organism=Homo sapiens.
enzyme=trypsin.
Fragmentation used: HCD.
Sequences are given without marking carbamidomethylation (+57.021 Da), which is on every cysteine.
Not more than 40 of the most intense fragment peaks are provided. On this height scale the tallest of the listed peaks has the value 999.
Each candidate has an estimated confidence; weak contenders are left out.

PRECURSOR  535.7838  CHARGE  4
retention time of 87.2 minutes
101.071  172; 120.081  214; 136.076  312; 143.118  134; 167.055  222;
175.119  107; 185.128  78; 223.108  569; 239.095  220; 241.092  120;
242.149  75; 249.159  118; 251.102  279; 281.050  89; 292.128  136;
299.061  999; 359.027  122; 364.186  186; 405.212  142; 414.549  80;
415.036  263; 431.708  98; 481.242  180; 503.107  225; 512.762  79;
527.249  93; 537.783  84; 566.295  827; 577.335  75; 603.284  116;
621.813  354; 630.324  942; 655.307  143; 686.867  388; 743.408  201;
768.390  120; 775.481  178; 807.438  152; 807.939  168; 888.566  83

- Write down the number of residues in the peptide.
  Number of residues: 17.

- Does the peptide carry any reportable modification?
  No modification to report.

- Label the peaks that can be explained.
  175.119: y1 +R; 431.708: y6^2; 481.242: y7^2 +V; 537.783: y8^2 +I; 566.295: y9^2 +G; 630.324: y10^2 +Q; 686.867: y11^2 +L; 743.408: y12^2 +I; 807.438: y13^2 +Q; 251.102: b2 +SY; 364.186: b3 +L; 527.249: b4 +Y; 655.307: b5 +Q; 768.390: b6 +I; 621.813: y10-17^2; 223.108: a2; 242.149: int QI; 292.128: int YQ; 405.212: int LYQ; 101.071: immonium Q; 120.081: immonium F; 136.076: immonium Y; 807.939: y13^2 isotope

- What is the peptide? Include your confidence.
  SYLYQILQGIVFCHSRR
Estimated confidence: 0.99

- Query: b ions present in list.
  b2, b3, b4, b5 and b6.

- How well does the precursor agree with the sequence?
  Since the calculated m/z is 535.7835, the error works out to +0.6 ppm.

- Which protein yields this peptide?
  Cyclin-dependent kinase 1 (CDK1, P06493), residues 107 to 123.

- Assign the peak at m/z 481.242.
  The ion at m/z 481.242 is y7^2, corresponding to the last 7 residues (VFCHSRR), charge 2+.